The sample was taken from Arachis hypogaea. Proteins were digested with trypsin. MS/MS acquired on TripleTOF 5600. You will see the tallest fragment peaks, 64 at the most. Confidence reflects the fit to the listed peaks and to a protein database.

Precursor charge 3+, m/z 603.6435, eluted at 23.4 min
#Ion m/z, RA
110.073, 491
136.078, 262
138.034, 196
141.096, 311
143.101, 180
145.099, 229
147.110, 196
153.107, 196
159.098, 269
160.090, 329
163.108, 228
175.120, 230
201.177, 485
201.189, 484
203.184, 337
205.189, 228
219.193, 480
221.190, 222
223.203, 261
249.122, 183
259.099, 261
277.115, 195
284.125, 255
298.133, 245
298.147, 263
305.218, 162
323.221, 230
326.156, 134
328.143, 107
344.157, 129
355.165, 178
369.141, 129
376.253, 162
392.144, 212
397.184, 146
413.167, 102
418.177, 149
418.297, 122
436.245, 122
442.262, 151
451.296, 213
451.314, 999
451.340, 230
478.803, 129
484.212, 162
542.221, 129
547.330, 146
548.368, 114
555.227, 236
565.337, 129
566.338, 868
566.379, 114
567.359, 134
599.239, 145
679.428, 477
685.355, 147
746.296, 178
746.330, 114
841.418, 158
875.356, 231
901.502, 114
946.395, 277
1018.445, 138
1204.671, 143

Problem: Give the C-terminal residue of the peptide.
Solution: It is lysine (K).

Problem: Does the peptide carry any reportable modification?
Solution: Yes, list an iTRAQ 8-plex tag on K14.

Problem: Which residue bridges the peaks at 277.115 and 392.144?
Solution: The gap comes to 115.029. The residue that fits is aspartate (D), residue mass 115.027.

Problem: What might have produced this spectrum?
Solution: FEDPAEGEAALIDK(itraq8)
Chance of being right: 0.99
Competing matches: none in contention

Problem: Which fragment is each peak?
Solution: 249.122 [a2]; 277.115 [b2]; 284.125 [int DPA]; 392.144 [b3]; 413.167 [int EDPA]; 451.314 [y1]; 542.221 [b5-H2O]; 566.338 [y2]; 679.428 [y3]; 746.296 [b7]; 875.356 [b8]; 946.395 [b9]

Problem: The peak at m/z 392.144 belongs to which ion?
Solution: m/z 392.144 represents b3, namely the first 3 residues (FED), charge 1+.

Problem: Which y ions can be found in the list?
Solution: y1, y2 and y3.

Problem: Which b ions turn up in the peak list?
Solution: b2, b3, b7, b8 and b9.

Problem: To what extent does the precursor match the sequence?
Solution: The theoretical value, m/z 603.6455, yields a relative error of -3.3 ppm.